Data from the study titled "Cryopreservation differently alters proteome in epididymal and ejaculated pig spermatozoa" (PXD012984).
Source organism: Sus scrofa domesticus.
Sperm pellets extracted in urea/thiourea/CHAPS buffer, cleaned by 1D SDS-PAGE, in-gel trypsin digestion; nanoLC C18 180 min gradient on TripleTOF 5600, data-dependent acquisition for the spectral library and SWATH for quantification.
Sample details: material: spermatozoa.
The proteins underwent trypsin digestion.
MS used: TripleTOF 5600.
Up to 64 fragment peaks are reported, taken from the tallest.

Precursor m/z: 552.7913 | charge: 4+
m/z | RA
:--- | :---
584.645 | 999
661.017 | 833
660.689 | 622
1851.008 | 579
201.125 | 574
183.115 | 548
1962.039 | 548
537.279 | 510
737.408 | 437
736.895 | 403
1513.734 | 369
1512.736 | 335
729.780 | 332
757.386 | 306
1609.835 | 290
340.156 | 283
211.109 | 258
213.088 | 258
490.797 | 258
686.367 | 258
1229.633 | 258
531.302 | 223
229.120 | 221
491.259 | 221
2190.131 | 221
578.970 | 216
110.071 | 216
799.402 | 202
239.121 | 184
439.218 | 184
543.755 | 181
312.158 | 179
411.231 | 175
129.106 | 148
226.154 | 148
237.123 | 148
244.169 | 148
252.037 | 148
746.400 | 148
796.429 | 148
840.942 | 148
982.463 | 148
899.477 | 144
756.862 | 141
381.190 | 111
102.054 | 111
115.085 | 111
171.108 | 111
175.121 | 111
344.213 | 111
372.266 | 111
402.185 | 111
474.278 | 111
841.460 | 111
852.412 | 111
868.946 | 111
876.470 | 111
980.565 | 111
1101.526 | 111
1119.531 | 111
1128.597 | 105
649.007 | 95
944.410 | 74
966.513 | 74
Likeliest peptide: EVEVAAHTYLDSHRVEKPK
Conf.: 0.99
Modified residues: none
Error: +1.2 ppm
Matched intensity: 47%
Bond coverage: 10 of 18
Protein's organism: Sus scrofa
Annotated peaks: {"584.645": "y(15)+++", "660.689": "y(17)+++", "1851.008": "y(16)", "201.125": "a(2)", "1962.039": "y(17)-H2O", "537.279": "y(13)+++", "736.895": "y(12)++", "1609.835": "y(13)", "340.156": "b(3)-H2O", "211.109": "b(2)-H2O", "686.367": "y(11)++", "229.120": "b(2)", "110.071": "immonium H", "439.218": "b(4)-H2O", "226.154": "y(2)-H2O", "244.169": "y(2)", "796.429": "y(13)-H2O++", "840.942": "y(14)++", "982.463": "b(9)-H2O", "381.190": "AAHT internal", "102.054": "a(1)", "372.266": "y(3)", "876.470": "y(15)++", "980.565": "y(8)"}